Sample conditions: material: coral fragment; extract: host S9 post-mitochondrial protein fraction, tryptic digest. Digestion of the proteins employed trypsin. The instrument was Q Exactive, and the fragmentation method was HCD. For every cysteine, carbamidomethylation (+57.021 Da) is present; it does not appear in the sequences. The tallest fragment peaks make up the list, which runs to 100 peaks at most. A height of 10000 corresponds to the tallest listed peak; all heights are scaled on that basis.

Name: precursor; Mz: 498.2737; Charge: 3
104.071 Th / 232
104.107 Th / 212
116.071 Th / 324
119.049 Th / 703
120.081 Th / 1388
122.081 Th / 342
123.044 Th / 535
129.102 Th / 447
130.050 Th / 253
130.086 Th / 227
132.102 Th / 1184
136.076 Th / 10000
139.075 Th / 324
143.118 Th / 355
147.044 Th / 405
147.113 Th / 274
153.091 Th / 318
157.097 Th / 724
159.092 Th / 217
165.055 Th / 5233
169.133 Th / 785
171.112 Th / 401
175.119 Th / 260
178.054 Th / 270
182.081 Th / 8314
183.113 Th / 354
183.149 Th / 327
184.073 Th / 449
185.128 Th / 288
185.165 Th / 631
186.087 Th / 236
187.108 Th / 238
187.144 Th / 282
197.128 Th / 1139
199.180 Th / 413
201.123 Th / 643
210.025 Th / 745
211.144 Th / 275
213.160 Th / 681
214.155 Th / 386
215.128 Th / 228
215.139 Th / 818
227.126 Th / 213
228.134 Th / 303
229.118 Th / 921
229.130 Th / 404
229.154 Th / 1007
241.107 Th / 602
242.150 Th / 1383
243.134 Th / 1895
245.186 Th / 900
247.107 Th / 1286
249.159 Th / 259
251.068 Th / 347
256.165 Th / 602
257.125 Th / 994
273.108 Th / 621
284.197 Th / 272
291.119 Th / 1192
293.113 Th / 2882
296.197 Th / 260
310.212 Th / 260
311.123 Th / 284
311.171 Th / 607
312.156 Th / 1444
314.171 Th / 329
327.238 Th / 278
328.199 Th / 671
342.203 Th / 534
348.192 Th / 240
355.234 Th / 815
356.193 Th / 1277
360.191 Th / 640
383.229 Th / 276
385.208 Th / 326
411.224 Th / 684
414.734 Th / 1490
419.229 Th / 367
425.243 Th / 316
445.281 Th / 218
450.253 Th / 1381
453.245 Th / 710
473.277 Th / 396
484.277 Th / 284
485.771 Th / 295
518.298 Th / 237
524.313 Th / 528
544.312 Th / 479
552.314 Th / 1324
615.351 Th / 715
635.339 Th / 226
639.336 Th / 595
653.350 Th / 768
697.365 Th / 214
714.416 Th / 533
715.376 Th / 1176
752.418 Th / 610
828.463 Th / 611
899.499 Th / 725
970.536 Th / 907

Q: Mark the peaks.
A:
ion	m/z
y1 +Y	182.081
y2 +E	311.123
b2 +VG	157.097
b3 +A	228.134
b5 +GA	356.193
b6 +P	453.245
b7 +V	552.314
b8 +Y	715.376
b9 +L	828.463
b10 +A	899.499
b11 +A	970.536
y2-H2O	293.113
b8-H2O	697.365
a2	129.102
a5	328.199
int GAG	186.087
int AAV	242.150
int LAA	256.165
int GAGA	257.125
int AVL	284.197
int VLE	342.203
int YLA	348.192
int LAAV	355.234
int PVY	360.191
int YLAA	419.229
int PVYL	473.277
int PVYLA	544.312
int PVYLAA	615.351
imm(Y)	136.076

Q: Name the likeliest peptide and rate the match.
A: VGAGAPVYLAAVLEY
Assignment confidence: secure, 99%

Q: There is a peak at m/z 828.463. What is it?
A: The ion observed at m/z 828.463 is b9. It represents the first 9 residues (VGAGAPVYL), charge 1+.